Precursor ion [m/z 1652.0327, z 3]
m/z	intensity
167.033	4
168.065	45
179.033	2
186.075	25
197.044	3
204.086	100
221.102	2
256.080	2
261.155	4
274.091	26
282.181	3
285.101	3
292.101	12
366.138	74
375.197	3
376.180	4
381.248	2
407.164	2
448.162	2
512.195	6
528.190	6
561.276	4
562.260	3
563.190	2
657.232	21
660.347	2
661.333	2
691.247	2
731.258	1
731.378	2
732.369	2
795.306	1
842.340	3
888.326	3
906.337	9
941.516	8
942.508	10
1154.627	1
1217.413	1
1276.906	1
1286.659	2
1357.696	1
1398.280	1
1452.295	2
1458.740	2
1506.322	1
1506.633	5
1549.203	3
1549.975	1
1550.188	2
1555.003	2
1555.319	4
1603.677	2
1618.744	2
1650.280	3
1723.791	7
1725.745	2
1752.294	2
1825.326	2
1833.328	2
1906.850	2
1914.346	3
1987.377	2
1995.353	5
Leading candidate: not identified

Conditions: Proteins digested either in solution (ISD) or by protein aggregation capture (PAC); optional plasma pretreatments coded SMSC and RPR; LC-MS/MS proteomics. The enzyme used for digestion was trypsin. The fragments were produced by HCD.